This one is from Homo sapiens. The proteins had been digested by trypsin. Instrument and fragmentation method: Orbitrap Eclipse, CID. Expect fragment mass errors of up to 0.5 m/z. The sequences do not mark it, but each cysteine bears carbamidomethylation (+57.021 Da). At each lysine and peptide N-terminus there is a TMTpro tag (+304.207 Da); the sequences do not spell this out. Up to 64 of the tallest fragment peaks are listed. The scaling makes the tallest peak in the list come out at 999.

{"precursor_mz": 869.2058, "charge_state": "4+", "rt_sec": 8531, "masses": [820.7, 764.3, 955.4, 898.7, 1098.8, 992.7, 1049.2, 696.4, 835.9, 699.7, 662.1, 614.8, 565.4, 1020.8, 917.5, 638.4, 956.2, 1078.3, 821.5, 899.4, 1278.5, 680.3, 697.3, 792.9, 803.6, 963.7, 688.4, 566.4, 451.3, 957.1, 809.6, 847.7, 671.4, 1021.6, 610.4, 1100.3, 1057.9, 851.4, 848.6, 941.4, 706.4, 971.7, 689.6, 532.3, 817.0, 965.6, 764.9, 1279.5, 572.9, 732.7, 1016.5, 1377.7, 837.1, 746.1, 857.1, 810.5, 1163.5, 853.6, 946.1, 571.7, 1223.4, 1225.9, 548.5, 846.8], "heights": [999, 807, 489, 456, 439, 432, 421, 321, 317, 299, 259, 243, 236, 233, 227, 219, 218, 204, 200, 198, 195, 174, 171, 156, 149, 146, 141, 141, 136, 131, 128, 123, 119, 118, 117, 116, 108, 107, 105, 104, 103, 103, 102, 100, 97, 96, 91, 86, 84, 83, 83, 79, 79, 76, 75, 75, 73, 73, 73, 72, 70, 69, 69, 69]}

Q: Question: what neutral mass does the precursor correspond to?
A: 3472.794 Da, found by subtracting 1.00728 from the m/z and multiplying the difference by 4.

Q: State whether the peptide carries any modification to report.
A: Yes, the following: oxidation on M17.

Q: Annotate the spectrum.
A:
y4	532.3
a3	548.5
y6	688.4
y13 2+	746.1
b9 2+	792.9
y7	803.6
y15 2+	817.0
b10 2+	857.1
y8-H2O	899.4
y8	917.5
b13 2+	992.7
y9	1016.5
b14 2+	1049.2
b15 2+	1098.8
y10	1163.5
y11	1278.5
y12	1377.7

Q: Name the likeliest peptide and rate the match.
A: TLGLYGKDQQEAALVDM(+15.99)VNDGVEDLR, confident

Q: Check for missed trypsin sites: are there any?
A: Yes, 1; the enzyme did not cut after K7.

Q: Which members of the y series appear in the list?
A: y4, y6, y7, y8, y9, y10, y11, y12, y13 and y15.

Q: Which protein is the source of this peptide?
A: Glutathione S-transferase P (GSTP1, P09211), residues 76 to 101.